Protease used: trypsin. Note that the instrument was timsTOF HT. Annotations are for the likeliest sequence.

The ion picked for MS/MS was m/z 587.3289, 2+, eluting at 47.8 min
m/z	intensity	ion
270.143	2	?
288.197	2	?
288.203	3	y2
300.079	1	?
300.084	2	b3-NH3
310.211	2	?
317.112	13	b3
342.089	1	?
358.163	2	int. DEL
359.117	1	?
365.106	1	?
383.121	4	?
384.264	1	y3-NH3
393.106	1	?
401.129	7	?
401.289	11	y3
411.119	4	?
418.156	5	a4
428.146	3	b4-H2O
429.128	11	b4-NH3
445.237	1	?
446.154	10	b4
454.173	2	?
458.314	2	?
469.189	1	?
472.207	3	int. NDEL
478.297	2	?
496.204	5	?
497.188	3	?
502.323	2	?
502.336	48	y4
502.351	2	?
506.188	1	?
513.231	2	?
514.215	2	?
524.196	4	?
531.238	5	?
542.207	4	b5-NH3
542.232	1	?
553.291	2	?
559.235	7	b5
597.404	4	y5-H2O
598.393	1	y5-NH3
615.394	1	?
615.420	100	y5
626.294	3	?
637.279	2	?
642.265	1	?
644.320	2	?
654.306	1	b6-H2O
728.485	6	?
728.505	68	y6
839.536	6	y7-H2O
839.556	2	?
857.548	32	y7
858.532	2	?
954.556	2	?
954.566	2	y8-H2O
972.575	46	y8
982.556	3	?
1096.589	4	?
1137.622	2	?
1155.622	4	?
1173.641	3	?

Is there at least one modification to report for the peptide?
None to report.

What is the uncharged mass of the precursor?
1172.643 Da, obtained as 2 × (m/z − 1.00728).

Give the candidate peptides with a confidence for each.
SNDELLTILR (0.99)

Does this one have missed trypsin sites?
No site was missed.

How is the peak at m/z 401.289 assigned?
The ion y3 accounts for m/z 401.289: the last 3 residues (ILR), charge 1+.